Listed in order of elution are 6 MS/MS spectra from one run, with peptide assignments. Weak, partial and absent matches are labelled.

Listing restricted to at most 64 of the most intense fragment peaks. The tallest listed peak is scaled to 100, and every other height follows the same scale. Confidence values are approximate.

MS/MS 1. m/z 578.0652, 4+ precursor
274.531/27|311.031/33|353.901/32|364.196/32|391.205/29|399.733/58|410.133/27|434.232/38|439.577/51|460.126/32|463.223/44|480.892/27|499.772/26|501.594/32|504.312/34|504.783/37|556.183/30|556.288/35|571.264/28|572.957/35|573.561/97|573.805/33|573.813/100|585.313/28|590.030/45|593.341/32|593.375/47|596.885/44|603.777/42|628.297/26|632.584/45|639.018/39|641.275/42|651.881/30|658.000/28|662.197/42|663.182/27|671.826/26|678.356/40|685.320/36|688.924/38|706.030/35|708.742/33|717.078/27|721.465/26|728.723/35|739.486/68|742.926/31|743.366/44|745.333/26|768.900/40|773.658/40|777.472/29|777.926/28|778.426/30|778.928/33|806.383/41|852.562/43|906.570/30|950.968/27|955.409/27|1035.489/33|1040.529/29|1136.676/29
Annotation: 573.813 (precursor-H2O++++ iso1), 573.561 (precursor-H2O++++), 739.486 (y6), 852.562 (y7), 685.320 (b12-NH3++), 504.312 (y9-NH3++), 573.805 (precursor-NH3++++), 778.928 (y14++ iso2), 778.426 (y14++ iso1), 906.570 (y8-NH3), 777.926 (y14++), 721.465 (y6-H2O)
Putative IDs:
1) KGMKYFADDTQTALTKHLLK (about even, 60%)
2) other (about even, 40%)

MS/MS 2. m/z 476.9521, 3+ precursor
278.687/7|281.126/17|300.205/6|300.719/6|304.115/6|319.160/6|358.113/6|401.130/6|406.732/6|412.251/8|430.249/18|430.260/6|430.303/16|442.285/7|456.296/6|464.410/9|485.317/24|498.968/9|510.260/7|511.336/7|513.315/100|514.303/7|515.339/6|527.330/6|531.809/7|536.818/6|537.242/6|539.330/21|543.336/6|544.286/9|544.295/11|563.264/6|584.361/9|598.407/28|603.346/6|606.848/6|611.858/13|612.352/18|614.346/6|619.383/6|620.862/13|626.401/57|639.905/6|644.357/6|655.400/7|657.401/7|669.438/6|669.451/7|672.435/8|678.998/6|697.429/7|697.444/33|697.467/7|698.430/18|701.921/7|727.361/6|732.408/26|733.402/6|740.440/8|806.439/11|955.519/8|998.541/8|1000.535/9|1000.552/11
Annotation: 513.315 (b5), 626.401 (b6), 598.407 (a6), 732.408 (y7), 485.317 (a5), 430.249 (int(GMKL)), 612.352 (b12-NH3++), 430.303 (y4), 620.862 (b12++), 611.858 (b12-H2O++), 456.296 (int(RSVL))
Putative IDs:
1) AVRSVLANGMKLLG (highly likely, 90%)
Chemical formula: C62H113N19O17S | Calculated monoisotopic mass: 1427.8283 Da

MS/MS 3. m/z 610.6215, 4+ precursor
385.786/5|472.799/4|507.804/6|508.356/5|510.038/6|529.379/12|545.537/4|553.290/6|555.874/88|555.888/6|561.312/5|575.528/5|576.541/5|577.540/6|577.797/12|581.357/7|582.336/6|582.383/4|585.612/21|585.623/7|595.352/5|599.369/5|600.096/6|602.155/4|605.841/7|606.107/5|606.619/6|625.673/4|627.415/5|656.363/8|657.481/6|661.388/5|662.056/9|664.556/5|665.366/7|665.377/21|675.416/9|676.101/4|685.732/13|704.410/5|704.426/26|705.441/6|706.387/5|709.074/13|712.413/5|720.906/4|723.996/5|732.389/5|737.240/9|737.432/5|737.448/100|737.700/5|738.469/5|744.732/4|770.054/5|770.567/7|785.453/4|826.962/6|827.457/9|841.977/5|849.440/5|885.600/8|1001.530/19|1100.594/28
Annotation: 737.448 (y19+++), 555.874 (y9++), 704.426 (y18+++), 665.377 (b12++), 529.379 (y4), 675.416 (y17+++), 885.600 (y7), 770.567 (y6), 507.804 (b9++), 657.481 (y5), 385.786 (y6++)
Putative IDs:
1) TKVSSLIERISDPKDLKKLLR (highly likely, 90%)
Chemical formula: C108H195N31O32 | Calculated monoisotopic mass: 2438.4584 Da

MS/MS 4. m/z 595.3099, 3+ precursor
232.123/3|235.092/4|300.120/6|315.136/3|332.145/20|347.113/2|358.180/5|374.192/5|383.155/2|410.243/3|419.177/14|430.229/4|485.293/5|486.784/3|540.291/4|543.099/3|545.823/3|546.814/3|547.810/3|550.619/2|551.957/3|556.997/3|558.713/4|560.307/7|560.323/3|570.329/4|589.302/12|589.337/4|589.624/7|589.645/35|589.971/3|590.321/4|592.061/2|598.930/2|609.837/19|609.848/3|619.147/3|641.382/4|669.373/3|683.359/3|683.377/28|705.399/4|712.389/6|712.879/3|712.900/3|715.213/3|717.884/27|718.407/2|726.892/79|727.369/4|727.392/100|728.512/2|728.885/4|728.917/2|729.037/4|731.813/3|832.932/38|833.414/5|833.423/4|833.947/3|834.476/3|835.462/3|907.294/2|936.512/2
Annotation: 727.392 (b6-H2O), 726.892 (b12++), 832.932 (b14++), 683.377 (b11++), 717.884 (b12-H2O++), 332.145 (y3), 609.837 (b10++), 419.177 (y4), 589.302 (precursor-H2O+++), 560.307 (b9++), 300.120 (int(SPD)), 235.092 (y2), 430.229 (b7++)
Putative IDs:
1) RRPSTFNLFVFSPDT (almost certain, 99%)
Chemical formula: C82H122N22O23 | Calculated monoisotopic mass: 1782.9053 Da

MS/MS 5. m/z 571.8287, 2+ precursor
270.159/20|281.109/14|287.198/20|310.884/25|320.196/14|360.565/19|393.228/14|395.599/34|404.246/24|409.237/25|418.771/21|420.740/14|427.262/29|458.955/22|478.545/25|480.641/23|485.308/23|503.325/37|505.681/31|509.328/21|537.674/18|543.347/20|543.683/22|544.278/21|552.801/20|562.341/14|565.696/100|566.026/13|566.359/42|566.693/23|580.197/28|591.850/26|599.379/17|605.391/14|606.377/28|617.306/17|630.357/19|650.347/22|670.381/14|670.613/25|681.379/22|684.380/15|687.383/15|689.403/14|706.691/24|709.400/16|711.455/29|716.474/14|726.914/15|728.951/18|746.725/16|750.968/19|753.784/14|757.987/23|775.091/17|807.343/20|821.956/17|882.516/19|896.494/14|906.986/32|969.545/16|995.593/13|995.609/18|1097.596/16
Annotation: 882.516 (b8), 995.609 (b9), 969.545 (y8-NH3), 670.381 (y5-H2O)
Putative IDs:
1) GVQGLWKLLE (about even, 50%)
2) LLLSVMPQLE (less likely, 10%)
3) other (about even, 40%)
Different peptides fit this precursor.

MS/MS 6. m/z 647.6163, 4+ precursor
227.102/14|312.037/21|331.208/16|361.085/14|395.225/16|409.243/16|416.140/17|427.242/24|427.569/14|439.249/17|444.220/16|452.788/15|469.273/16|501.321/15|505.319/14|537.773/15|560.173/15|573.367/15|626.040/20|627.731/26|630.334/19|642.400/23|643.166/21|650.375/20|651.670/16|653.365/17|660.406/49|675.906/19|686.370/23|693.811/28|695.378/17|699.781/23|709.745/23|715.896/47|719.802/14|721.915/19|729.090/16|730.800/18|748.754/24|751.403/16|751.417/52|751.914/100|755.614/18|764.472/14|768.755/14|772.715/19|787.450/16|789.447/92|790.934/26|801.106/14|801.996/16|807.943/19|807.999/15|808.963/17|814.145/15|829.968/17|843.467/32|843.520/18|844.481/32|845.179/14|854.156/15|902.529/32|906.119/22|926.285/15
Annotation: 789.447 (y7), 751.417 (b13++), 660.406 (y6), 715.896 (b12++), 902.529 (y8), 843.467 (b15++), 642.400 (y6-H2O), 650.375 (b11++), 807.943 (b14++), 444.220 (int(ESAR)), 469.273 (int(LQNI)), 395.225 (y7++), 573.367 (y5)
Putative IDs:
1) KLQNIQFKLADMALALESARLLT (highly likely, 90%)
Chemical formula: C116H199N31O33S | Calculated monoisotopic mass: 2586.4567 Da

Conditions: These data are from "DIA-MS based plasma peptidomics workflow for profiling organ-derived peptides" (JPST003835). Taxonomy: Mus musculus. Recorded for this sample: material: liver; extract: endogenous peptide extract. Which protease was used? None; the peptides were measured undigested. Instrument of acquisition: timsTOF HT.